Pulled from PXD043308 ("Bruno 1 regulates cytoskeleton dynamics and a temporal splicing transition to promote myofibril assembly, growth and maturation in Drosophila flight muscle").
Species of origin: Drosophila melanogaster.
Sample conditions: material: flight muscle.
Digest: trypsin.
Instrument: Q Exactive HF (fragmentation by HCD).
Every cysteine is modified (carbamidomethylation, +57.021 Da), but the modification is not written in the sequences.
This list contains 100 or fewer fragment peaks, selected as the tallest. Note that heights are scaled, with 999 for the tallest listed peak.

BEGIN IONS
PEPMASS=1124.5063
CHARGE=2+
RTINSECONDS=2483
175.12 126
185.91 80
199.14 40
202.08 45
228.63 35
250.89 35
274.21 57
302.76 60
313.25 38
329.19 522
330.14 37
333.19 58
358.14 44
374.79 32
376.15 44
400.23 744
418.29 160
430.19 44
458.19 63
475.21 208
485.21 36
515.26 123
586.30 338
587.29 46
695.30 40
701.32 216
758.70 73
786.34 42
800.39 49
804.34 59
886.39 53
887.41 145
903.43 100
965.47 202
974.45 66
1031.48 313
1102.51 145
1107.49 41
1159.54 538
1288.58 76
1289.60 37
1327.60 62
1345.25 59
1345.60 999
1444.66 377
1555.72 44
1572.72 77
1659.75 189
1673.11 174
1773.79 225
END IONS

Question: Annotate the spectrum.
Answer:
- y1, 175.12
- int SN, 202.08
- y3, 329.19
- int NSQ, 330.14
- b4-H2O, 358.14
- b4, 376.15
- y4, 400.23
- b5-NH3, 458.19
- b5, 475.21
- y5, 515.26
- y6, 586.30
- y7, 701.32
- b8-H2O, 786.34
- y8, 800.39
- b8, 804.34
- b9-NH3, 886.39
- y9, 887.41
- b9, 903.43
- y10, 974.45
- y11, 1031.48
- y12, 1102.51
- y13, 1159.54
- y14, 1288.58
- y15-H2O, 1327.60
- y15, 1345.60
- y16, 1444.66
- y17-NH3, 1555.72
- y17, 1572.72
- y18, 1659.75
- y19, 1773.79

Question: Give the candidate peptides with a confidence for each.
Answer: SSSNVNSQVGEGAGSSVDADAPGR
Reliability: 0.99

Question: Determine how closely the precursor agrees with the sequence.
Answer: That is an error of -0.9 ppm, since the calculated m/z is 1124.5073.

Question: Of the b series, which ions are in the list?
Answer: b4, b5, b8 and b9.